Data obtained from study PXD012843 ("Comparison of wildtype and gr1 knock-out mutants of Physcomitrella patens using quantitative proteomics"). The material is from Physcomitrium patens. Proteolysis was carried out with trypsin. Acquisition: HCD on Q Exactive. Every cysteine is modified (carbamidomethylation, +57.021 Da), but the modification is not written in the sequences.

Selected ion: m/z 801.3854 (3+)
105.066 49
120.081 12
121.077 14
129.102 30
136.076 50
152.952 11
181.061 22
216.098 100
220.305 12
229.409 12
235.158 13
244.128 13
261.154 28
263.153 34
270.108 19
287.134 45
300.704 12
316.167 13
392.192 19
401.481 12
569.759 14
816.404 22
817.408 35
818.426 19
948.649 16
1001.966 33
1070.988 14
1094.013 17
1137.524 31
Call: SQALSDFYDQWKEEALVMNK - 90%
Modifications: none; Molecular formula: C107H160N26O35S; Calculated monoisotopic mass: 2401.1260 Da; Mass error: +3.5 ppm; Neutral mass: 2401.134 Da; Order not fixed by the main ion series: S1-Q2, S5-V17, N19-K20
Peak identities:
m/z 120.08: F immonium
m/z 129.10: y1-H2O
m/z 136.08: Y immonium
m/z 216.10: b2
m/z 244.13: y2-NH3
m/z 261.15: y2
m/z 270.11: b3-NH3
m/z 287.13: b3
m/z 392.19: y3
m/z 1001.97: y16 2+
m/z 1094.01: y18 2+